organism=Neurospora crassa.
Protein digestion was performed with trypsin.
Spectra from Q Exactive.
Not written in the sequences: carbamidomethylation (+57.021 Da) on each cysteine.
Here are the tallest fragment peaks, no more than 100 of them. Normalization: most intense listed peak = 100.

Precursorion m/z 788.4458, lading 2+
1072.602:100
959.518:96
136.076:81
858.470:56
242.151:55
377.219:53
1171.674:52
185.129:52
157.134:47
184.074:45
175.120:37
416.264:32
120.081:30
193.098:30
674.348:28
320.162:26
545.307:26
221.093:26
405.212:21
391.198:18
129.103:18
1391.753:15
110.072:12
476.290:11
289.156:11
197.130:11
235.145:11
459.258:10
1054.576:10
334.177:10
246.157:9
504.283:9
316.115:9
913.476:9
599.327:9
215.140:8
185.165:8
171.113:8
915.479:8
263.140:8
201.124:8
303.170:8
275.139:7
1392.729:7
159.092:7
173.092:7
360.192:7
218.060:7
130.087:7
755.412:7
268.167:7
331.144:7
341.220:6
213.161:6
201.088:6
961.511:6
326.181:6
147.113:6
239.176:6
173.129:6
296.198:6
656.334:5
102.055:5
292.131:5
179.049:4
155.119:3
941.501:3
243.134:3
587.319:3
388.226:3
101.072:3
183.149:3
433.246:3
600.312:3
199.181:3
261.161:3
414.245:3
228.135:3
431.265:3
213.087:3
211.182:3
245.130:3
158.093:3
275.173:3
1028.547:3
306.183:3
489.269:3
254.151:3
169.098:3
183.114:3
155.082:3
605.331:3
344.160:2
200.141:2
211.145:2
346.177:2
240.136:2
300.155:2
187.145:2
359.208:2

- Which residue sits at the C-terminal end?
  Arginine, R.

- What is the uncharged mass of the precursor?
  Neutral mass = 2 × (m/z − 1.00728) = 1574.877 Da.

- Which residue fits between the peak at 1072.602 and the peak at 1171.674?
  Taking the difference yields 99.072, in agreement with valine (V), residue mass 99.068.

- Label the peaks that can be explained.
  y1 +R at 175.120, y2 +A at 246.157, y4 +GI at 416.264, y5 +E at 545.307, y6 +E at 674.348, y8 +AL at 858.470, y9 +T at 959.518, y10 +L at 1072.602, y11 +V at 1171.674, y13 +GY at 1391.753, b2 +AL at 185.129, b3 +G at 242.151, b4 +Y at 405.212, b5 +V at 504.283, y1-NH3 at 158.093, y6-H2O at 656.334, y9-H2O at 941.501, a2 at 157.134, a4 at 377.219, a5 at 476.290, int(TA-H2O) at 155.082, int(LG) at 171.113, int(TA) at 173.092, int(VL-CO) at 185.165, int(LT-CO) at 187.145, int(GY-CO) at 193.098, int(LT-H2O) at 197.130, int(VL) at 213.161, int(LT) at 215.140, int(GY) at 221.093, int(YV-CO) at 235.145, int(LE) at 243.134, int(YV) at 263.140, int(EGI) at 300.155, int(EEG) at 316.115, int(GYV) at 320.162, int(LGY) at 334.177, int(LGYV) at 433.246, E immonium at 102.055, Y immonium at 136.076

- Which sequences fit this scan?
  - ALGYVLTALEEGIAR (confidence 99%)